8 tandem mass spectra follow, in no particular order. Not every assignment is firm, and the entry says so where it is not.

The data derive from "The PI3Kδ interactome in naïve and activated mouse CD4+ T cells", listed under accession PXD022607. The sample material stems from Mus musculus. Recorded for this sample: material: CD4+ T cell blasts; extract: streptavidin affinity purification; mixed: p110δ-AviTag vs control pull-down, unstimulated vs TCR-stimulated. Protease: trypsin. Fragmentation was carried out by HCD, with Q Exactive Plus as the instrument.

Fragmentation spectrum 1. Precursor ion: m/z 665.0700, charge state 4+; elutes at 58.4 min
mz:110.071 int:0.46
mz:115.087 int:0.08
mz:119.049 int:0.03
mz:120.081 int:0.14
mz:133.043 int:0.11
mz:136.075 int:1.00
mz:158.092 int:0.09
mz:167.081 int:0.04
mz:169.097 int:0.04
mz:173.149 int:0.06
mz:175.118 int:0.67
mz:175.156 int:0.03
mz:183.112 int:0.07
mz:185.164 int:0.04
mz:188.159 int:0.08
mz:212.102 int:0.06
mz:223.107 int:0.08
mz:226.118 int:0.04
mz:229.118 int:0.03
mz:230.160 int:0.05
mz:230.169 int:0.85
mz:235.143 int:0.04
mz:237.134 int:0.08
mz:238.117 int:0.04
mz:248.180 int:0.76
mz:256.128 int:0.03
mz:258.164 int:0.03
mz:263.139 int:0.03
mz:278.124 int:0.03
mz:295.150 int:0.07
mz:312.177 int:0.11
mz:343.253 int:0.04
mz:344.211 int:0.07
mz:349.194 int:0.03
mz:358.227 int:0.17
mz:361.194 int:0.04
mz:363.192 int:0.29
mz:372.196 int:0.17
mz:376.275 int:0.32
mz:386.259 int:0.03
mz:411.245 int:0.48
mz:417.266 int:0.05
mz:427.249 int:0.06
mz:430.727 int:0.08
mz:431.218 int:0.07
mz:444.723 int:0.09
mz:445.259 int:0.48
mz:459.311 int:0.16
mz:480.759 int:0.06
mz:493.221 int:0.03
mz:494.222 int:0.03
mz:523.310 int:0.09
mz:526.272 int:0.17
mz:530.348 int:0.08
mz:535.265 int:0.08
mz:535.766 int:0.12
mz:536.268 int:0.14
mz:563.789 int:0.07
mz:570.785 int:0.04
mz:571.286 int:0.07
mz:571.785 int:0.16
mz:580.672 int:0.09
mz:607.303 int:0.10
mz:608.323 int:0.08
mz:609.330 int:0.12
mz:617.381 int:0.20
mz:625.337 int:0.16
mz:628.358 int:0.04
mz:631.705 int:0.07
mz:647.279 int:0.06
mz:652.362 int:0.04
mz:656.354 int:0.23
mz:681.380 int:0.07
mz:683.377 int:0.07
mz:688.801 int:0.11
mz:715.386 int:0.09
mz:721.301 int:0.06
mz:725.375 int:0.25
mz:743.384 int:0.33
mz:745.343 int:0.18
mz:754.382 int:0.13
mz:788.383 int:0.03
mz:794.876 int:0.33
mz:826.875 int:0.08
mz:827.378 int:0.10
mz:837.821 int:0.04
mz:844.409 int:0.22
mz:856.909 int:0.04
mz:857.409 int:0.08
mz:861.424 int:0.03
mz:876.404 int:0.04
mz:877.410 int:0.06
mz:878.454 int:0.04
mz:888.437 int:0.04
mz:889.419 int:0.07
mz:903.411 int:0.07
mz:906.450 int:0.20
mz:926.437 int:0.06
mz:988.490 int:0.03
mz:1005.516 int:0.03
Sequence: (tmt)-QSPNSYVVIM(ox)NGSC(cam)VEVDVHR with a sodium ion in place of a proton (+21.982 Da) (unlocalised) - 90%
Species: Mus musculus
Matched peaks: imm(Y) 136.075 | cleaved tag 230.169 | y1 175.118 | y3 411.245 | b2 445.259 | imm(H) 110.071 | b5 743.384 | y14-CH4SO++ 794.876 | b5-H2O 725.375 | b4 656.354 | y15-CH4SO++ 844.409 | b6 906.450 | b1 358.227 | y4 526.272 | y5 625.337 | y2 312.177 | imm(C(cam)) 133.043 | y14++ iso1 827.378 | a5 715.386 | y1-NH3 158.092 | y14++ 826.875 | int(VH) 237.134 | y2-NH3 295.150 | b6-NH3 889.419 | int(PN) 212.102 | b2-H2O 427.249 | y11++ 647.279 | a2 417.266 | a4 628.358 | y15++ 876.404 | int(YV-CO) 235.143 | a6 878.454 | b6-H2O 888.437 | b7-NH3 988.490 | b7 1005.516 | int(YV) 263.139

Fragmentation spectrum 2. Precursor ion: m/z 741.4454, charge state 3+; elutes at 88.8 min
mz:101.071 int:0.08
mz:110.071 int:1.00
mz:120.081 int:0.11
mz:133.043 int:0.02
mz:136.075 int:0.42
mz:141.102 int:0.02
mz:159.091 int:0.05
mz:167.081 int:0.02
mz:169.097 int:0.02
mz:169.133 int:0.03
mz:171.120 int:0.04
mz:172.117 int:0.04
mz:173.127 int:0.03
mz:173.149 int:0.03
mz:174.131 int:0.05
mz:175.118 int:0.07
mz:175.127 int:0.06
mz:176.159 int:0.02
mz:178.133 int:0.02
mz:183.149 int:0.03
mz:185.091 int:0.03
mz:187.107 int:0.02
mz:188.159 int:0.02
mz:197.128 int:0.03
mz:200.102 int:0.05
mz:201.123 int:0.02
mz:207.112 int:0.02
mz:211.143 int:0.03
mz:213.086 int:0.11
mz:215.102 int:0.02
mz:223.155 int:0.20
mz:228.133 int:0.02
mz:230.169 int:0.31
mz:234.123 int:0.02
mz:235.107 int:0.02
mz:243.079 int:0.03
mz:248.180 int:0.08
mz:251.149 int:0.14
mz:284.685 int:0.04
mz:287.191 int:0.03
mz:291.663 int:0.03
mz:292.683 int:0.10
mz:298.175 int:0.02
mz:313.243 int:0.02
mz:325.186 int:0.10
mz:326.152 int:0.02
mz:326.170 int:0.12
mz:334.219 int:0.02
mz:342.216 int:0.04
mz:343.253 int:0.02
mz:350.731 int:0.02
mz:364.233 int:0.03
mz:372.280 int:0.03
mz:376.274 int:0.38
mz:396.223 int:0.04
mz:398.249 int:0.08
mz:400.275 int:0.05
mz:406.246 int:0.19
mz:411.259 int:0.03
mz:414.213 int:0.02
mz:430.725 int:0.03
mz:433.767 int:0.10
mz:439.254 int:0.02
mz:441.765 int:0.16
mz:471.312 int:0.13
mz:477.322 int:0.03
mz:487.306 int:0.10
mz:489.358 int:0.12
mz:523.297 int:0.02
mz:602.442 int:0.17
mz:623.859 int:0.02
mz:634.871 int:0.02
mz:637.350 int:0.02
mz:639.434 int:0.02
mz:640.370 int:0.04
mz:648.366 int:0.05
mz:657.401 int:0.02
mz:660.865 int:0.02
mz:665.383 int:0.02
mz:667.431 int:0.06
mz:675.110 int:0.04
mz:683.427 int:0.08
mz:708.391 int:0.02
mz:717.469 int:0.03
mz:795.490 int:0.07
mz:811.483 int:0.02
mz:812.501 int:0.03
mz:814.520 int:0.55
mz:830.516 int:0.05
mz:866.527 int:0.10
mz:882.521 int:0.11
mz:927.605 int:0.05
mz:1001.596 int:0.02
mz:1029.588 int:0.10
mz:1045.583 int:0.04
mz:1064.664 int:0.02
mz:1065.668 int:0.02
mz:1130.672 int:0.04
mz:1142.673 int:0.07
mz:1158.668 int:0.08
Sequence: (tmt)-GLAP(ox)VQAYLHIPDIIK(tmt) - 65%
Matched peaks: imm(H) 110.071 | y5 814.520 | imm(Y) 136.075 | y1 376.274 | cleaved tag 230.169 | int(LH-CO) 223.155 | y3 602.442 | int(LH) 251.149 | b3 471.312 | y2 489.358 | int(IPD) 326.170 | int(PD) 213.086 | b7 882.521 | b9 1158.668 | imm(Q) 101.071 | b5 683.427 | y6 927.605 | int(QA) 200.102 | b10++ 648.366 | b2 400.275 | b8 1045.583 | a9 1130.672 | int(IP-CO) 183.149 | b1 287.191 | int(LHI) 364.233 | y4 717.469 | a2 372.280 | int(AP(ox)) 185.091 | int(IP) 211.143 | int(YLH) 414.213 | y7 iso1 1065.668 | b6 811.483 | y7 1064.664 | int(IPDI) 439.254 | int(AY) 235.107 | int(AY-CO) 207.112 | int(LAP(ox)) 298.175 | int(VQ) 228.133

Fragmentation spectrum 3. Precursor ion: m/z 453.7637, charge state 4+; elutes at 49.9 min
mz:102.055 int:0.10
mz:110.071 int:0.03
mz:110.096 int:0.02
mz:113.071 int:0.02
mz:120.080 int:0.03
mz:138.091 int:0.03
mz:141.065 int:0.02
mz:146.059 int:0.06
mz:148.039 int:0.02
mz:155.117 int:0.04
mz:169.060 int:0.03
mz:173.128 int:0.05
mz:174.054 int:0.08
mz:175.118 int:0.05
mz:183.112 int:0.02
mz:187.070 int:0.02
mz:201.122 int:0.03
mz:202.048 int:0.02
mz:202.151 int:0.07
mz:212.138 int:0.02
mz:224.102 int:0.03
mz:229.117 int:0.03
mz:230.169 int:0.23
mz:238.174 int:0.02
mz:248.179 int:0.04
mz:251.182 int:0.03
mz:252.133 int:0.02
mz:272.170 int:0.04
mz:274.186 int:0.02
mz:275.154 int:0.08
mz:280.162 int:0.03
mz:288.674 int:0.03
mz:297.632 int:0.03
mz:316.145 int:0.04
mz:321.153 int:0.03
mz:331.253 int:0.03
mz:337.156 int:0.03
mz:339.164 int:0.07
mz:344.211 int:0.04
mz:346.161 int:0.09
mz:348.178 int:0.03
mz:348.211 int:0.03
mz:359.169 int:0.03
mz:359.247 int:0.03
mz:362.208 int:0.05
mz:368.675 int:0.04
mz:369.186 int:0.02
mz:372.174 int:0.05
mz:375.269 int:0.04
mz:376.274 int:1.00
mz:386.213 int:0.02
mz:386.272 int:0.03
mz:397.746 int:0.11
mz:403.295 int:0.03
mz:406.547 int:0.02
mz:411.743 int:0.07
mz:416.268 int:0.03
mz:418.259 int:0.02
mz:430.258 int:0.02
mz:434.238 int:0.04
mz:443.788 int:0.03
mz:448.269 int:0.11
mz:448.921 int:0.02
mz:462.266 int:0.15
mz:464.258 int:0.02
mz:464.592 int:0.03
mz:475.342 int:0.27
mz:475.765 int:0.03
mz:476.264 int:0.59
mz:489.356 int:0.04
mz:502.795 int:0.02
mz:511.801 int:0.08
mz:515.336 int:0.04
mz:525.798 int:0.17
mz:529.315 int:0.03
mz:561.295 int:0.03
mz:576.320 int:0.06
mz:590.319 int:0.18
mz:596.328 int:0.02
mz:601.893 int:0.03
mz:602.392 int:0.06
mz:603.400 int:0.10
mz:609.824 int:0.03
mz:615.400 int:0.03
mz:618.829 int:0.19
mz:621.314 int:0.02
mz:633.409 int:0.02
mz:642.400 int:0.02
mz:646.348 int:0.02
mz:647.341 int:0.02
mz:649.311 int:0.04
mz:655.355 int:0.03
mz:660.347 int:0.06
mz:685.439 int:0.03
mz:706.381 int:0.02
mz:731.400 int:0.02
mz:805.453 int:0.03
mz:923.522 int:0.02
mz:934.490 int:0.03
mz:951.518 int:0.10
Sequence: (tmt)-RW(kyn)FVEVEGTVK(tmt) - 90%
Molecular formula: C78[13C]8H136N18[15N]2O22; Error: -5.0 ppm; Intensity explained: 57%; Species: Mus musculus; Order not shown by the fragments: none
Matched peaks: y1 376.274 | b5++ 476.264 | y2 475.342 | cleaved tag 230.169 | b8++ 618.829 | b7++ 590.319 | b6++ 525.798 | imm(E) 102.055 | b5 951.518 | b4++ 411.743 | b9-H2O++ 660.347 | b3++ 362.208 | int(TV-CO) 173.128 | b2++ 288.674 | b2-NH3++ 280.162 | b1 386.272 | b4-NH3 805.453 | int(TV) 201.122 | b8-H2O++ 609.824 | b5-NH3 934.490 | int(EG-H2O) 169.060 | int(VE) 229.117 | y4-H2O 615.400 | y1-NH3 359.247 | imm(F) 120.080 | y2++ 238.174 | b3-NH3 706.381 | int(TV-H2O) 183.112 | a5 923.522 | y4 633.409 | int(EG) 187.070

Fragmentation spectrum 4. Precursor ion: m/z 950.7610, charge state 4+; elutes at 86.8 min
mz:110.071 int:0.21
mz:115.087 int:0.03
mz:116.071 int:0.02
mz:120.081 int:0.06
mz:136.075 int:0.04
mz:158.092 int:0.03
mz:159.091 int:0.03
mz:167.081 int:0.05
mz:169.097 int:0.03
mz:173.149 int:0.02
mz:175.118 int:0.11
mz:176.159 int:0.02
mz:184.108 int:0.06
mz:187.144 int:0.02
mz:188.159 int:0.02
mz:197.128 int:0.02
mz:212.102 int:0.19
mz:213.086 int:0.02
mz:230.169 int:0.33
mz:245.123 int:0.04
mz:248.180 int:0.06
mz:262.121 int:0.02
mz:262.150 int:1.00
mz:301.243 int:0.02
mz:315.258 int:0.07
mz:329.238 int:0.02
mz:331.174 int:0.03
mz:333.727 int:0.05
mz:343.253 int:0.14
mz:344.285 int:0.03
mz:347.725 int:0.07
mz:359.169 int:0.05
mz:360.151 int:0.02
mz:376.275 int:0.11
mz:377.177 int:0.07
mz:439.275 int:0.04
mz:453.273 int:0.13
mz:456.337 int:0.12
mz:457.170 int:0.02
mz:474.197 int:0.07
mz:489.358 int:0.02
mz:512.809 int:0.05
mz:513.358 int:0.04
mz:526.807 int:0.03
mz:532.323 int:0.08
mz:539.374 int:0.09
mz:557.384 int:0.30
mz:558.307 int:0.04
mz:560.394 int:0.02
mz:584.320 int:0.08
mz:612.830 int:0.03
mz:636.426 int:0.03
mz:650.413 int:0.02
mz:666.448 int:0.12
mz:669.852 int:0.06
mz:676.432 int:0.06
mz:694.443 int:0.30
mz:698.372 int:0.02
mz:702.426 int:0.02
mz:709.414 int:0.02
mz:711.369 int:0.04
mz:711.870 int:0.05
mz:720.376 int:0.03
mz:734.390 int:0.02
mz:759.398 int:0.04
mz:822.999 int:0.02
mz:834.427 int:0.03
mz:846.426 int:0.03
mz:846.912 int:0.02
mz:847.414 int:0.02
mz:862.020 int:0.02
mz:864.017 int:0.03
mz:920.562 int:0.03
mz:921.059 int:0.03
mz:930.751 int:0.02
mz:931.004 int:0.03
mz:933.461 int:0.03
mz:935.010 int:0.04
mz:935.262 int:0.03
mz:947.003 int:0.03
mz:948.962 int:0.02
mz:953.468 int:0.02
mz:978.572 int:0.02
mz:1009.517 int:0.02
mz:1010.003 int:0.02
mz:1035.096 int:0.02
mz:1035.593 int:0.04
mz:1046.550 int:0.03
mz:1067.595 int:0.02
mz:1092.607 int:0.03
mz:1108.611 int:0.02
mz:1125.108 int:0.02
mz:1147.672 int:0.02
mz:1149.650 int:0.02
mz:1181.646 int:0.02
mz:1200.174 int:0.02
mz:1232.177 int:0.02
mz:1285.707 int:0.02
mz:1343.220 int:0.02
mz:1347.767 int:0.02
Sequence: (tmt)-IITHPNFNGNTLDNDIM(ox)LIK(tmt)LSSP(ox)ATLNSR - 35%
Matched peaks: y2 262.150 | cleaved tag 230.169 | b3 557.384 | b4 694.443 | imm(H) 110.071 | int(PN) 212.102 | b1 343.253 | b6++ 453.273 | b2 456.337 | a4 666.448 | y1 175.118 | b3-H2O 539.374 | a1 315.258 | b4++ 347.725 | imm(F) 120.081 | b4-H2O 676.432 | int(PN-CO) 184.108 | b11-NH3++ iso1 711.870 | y3-NH3 359.169 | b11-NH3++ 711.369 | y2-NH3 245.123 | y17-CH4SO++ 1035.593 | b7++ 526.807 | y1-NH3 158.092 | y19-CH4SO++ 1149.650 | y18++ 1125.108 | y17++ 1067.595 | y19++ 1181.646 | y20++ 1232.177 | y13++ 822.999 | y20-CH4SO++ 1200.174

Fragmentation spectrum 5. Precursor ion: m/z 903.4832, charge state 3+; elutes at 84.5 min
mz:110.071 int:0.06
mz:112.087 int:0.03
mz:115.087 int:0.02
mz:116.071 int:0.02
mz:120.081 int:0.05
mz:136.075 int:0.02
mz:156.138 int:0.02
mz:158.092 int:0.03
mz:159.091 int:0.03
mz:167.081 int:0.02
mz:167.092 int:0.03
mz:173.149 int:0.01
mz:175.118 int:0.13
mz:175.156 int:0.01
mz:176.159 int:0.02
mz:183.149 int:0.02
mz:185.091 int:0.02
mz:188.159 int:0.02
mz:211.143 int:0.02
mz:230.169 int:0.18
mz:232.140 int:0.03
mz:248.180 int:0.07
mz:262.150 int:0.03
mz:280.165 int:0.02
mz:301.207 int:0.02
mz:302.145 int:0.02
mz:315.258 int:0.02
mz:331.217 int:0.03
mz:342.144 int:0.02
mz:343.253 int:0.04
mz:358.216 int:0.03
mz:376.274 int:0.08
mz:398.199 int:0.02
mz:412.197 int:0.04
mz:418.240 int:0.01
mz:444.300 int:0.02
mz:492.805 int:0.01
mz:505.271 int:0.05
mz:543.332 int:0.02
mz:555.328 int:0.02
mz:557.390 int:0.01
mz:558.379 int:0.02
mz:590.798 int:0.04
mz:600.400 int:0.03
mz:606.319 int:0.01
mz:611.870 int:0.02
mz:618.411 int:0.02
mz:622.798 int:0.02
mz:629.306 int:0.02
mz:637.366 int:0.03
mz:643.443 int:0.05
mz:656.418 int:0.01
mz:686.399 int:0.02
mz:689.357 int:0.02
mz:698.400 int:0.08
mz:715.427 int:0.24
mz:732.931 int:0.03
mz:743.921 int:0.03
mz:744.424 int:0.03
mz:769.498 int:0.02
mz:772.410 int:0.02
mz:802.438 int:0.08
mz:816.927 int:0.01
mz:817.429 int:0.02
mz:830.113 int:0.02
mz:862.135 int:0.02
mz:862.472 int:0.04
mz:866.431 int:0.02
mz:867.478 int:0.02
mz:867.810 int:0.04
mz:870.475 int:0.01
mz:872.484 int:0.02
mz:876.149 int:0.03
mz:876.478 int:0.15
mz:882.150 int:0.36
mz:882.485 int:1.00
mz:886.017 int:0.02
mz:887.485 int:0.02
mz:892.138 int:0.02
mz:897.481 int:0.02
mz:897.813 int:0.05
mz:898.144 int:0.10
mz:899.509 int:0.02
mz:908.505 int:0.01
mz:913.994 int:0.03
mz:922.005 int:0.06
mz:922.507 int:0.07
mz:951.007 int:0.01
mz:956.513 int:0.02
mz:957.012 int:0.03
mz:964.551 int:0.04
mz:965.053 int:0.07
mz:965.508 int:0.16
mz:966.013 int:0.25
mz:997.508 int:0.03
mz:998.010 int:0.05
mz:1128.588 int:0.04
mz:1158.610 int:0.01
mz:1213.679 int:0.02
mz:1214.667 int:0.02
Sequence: (tmt)-TLRDPSLPLLELQDIM(ox)TSVSGR + a sodium ion in place of a proton (+21.982 Da) (site open) - 90%
Species: Mus musculus
Matched peaks: b6-NH3 882.485 | precursor-CH4SO+++ 882.150 | y18-CH4SO++ iso1 966.013 | b4 715.427 | cleaved tag 230.169 | y18-CH4SO++ 965.508 | y1 175.118 | precursor-NH3+++ iso1 898.144 | y8-CH4SO 802.438 | b4-NH3 698.400 | b14++ iso1 922.507 | b14++ 922.005 | precursor-NH3+++ 897.813 | y18++ iso1 998.010 | y5 505.271 | y11-CH4SO++ 590.798 | b4++ 358.216 | b1 331.217 | y1-NH3 158.092 | b11++ 732.931 | y2 232.140 | y18++ 997.508 | b3 600.400 | imm(R-NH3) 112.087 | y7-CH4SO 689.357 | precursor-H2O+++ 897.481 | b2 444.300 | y3-NH3 302.145 | b6 899.509 | b8++ 555.328 | b9++ 611.870 | y8 866.431 | y11++ 622.798 | y6 606.319 | y4 418.240

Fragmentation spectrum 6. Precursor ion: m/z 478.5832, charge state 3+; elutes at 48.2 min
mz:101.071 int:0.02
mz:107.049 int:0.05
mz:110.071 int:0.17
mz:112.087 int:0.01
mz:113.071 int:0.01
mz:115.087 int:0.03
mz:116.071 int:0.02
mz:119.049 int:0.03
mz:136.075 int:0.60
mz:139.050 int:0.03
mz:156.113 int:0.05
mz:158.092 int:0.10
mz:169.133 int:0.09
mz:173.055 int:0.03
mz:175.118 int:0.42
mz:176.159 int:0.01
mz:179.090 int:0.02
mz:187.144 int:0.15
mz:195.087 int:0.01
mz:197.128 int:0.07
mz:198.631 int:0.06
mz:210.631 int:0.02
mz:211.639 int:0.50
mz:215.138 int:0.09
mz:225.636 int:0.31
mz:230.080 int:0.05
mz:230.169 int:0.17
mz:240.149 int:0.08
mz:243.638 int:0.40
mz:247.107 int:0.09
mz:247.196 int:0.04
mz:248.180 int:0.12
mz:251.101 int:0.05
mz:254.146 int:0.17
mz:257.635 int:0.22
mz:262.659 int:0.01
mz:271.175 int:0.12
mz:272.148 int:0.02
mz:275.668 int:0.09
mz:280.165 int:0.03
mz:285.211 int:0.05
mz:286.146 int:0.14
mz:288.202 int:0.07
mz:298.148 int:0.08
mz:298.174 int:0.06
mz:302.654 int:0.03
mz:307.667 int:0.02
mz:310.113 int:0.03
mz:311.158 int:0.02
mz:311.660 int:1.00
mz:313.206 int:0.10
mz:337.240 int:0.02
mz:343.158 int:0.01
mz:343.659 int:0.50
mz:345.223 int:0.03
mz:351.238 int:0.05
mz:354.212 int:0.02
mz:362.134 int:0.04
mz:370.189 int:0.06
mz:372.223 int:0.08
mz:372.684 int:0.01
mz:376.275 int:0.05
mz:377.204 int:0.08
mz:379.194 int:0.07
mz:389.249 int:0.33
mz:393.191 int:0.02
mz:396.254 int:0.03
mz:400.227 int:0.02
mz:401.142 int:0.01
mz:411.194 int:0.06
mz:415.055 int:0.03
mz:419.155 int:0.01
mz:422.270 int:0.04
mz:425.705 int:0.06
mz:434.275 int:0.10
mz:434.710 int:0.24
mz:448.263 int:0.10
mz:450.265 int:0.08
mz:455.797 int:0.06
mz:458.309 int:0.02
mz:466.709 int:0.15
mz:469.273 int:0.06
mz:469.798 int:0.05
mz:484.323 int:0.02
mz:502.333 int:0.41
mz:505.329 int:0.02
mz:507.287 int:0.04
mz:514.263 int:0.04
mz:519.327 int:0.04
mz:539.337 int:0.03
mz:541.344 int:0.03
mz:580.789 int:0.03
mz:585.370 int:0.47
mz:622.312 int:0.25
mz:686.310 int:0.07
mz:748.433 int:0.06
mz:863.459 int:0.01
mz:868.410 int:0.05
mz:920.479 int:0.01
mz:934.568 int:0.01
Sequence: (tmt)-M(ox)HGDYT(-h2o)LTLR - 90%
Molecular formula: C60[13C]4H101N16[15N]O18S; Error: -4.0 ppm; Intensity explained: 47%; Species: Mus musculus; Order not shown by the fragments: none
Matched peaks: imm(Y) 136.075 | b4++ 343.659 | y5 585.370 | y1 175.118 | y4 502.333 | y3 389.249 | b4-CH4SO 622.312 | b2++ 257.635 | cleaved tag 230.169 | imm(H) 110.071 | b6++ 466.709 | b3++ 286.146 | y2-NH3 271.175 | y1-NH3 158.092 | y3-NH3 372.223 | b2-CH4SO 450.265 | b1 377.204 | b4 686.310 | y2 288.202 | int(T(-h2o)LT) 298.174 | y6 748.433 | b6-CH4SO 868.410 | b3-CH4SO 507.287 | b2 514.263 | int(DYT(-h2o)) 362.134 | int(T(-h2o)LT-H2O) 280.165 | int(HGD) 310.113 | y4-H2O 484.323 | y7 863.459 | imm(R-NH3) 112.087 | int(GDYT(-h2o)) 419.155 | y8 920.479

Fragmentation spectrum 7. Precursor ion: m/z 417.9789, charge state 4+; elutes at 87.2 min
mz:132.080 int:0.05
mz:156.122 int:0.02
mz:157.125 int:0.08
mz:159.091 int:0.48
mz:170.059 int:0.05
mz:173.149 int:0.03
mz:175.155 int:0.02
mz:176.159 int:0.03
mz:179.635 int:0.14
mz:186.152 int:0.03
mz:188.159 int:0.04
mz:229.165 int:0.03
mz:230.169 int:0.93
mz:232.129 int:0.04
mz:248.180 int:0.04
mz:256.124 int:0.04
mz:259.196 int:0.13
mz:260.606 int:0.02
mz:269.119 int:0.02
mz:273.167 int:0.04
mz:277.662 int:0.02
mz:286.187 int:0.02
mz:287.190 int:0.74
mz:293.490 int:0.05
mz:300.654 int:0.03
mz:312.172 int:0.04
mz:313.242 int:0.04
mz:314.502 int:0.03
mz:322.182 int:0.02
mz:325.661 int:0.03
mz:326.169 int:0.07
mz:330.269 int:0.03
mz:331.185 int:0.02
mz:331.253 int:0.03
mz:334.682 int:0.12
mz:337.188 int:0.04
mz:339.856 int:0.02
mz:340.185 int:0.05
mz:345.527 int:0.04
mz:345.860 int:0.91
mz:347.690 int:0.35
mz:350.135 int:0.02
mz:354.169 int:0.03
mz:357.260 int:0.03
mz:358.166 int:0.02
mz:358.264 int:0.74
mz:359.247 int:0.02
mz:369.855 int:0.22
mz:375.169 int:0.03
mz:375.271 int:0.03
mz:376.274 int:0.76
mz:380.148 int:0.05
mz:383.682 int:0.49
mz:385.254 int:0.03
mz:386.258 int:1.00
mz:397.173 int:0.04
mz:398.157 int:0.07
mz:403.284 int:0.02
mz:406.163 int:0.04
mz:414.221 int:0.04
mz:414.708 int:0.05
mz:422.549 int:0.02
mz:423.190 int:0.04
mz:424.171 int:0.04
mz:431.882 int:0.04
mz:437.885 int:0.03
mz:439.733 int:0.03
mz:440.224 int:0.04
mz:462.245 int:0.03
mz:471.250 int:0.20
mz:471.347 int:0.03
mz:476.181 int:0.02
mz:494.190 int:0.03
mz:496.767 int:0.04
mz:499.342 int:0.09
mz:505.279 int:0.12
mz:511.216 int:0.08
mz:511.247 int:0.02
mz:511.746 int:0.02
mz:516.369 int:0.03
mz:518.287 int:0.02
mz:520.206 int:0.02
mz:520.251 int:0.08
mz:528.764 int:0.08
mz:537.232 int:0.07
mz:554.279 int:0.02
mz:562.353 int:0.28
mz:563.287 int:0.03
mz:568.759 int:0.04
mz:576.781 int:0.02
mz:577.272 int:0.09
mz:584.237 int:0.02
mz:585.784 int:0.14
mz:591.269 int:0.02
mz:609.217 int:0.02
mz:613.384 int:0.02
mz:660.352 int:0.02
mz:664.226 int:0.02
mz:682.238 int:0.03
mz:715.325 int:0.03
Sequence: unknown

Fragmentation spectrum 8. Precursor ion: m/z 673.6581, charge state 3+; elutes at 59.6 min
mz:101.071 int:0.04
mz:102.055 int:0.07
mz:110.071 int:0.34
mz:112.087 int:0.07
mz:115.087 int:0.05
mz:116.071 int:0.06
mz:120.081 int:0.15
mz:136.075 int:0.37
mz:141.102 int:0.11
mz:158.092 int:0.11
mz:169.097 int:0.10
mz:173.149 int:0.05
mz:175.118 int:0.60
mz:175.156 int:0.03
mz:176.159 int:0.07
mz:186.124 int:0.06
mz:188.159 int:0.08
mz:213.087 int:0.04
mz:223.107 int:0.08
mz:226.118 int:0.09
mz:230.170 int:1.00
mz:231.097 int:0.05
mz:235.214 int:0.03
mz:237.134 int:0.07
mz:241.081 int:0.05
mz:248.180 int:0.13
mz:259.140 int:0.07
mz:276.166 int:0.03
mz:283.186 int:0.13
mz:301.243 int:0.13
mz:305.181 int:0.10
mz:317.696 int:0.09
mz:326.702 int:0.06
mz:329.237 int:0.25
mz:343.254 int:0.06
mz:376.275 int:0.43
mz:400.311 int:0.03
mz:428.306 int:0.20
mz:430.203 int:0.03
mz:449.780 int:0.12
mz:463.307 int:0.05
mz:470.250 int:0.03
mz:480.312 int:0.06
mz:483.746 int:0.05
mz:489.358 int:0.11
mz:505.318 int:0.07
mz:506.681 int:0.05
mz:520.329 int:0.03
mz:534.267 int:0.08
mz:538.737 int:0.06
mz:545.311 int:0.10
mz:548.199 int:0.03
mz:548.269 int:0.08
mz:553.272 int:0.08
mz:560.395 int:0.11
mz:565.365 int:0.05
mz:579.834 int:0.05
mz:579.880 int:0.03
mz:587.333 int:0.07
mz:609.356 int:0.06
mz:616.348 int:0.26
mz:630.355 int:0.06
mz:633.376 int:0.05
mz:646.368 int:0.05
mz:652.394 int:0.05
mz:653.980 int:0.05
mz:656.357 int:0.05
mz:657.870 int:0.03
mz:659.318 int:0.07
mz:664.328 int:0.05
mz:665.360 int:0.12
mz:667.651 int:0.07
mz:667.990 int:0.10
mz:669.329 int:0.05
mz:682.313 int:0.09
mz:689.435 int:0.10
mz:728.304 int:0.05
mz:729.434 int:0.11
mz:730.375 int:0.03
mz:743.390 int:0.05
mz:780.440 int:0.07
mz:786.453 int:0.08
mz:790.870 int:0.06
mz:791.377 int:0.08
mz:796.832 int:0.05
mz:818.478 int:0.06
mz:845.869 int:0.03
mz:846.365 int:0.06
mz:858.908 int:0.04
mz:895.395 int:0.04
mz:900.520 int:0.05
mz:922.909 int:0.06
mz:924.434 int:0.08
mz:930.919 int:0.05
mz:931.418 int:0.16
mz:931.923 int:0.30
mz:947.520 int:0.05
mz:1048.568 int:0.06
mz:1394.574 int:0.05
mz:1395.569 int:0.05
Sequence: (tmt)-VVHSYEELEENYTR, carrying a sodium ion in place of a proton (+21.982 Da) at an undetermined site - 90%
Matched peaks: cleaved tag 230.170 | y1 175.118 | imm(Y) 136.075 | imm(H) 110.071 | b1 329.237 | b2 428.306 | a1 301.243 | b3++ 283.186 | y1-NH3 158.092 | precursor-H2O+++ iso1 667.990 | y5 682.313 | b4-H2O++ 317.696 | b11++ iso1 791.377 | y4 553.272 | y7 924.434 | b7++ 548.269 | precursor-H2O+++ 667.651 | y2-NH3 259.140 | imm(E) 102.055 | imm(R-NH3) 112.087 | b4++ 326.702 | b11++ 790.870 | b3 565.365 | b9++ 669.329 | b4 652.394 | b6++ 483.746 | y2 276.166 | y13++ 845.869 | a2 400.311